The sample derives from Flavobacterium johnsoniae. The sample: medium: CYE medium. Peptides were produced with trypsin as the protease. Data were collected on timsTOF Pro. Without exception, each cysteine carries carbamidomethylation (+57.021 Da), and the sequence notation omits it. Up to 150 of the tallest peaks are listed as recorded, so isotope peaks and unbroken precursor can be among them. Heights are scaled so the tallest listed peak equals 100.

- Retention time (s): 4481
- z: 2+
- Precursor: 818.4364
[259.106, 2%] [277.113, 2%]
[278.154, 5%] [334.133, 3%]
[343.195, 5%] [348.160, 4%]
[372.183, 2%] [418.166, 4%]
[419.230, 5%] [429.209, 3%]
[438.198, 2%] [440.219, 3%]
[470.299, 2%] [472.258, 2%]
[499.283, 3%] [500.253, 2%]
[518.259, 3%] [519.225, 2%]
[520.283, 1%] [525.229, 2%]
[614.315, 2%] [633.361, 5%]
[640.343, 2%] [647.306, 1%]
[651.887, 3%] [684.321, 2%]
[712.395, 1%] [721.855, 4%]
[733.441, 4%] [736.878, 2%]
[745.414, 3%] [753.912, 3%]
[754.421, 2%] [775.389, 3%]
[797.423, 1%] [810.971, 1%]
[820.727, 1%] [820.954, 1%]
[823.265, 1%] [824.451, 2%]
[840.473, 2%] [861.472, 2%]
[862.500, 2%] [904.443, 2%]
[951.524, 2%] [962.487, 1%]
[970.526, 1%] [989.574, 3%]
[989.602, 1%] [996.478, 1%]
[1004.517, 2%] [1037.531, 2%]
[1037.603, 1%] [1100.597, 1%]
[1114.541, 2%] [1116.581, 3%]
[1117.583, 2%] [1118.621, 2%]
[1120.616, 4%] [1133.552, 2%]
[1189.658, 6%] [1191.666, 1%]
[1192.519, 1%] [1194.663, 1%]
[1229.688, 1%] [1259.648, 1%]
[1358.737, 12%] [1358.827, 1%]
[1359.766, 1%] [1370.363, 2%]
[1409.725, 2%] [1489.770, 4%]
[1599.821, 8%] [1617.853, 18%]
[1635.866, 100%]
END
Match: EFGLAEKEVLEIMK, probability 0.99
Mods: none | Formula: C74H122N16O23S | Theoretical neutral mass: 1634.8589 Da | Precursor mass error: -0.4 ppm | Bond coverage: 12 of 13 | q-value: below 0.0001 | Precursor neutral mass: 1634.858 Da
Ion assignments: y2 (278.154), y4 (520.283), y5 (633.361), y7 (861.472), y8 (989.574), y9 (1118.621), y10 (1189.658), y12 (1359.766), y13++ (753.912), b2 (277.113), b3 (334.133), b5 (518.259), b6 (647.306), b7 (775.389), b8 (904.443), b10 (1116.581), b12 (1358.737), b13 (1489.770), y9-H2O (1100.597), y13-NH3++ (745.414), b2-H2O (259.106), b4-H2O (429.209), b5-H2O (500.253), b11-H2O++ (614.315), b13-NH3++ (736.878), parent (1635.866), internal KEVL (470.299), b10 iso1 (1117.583)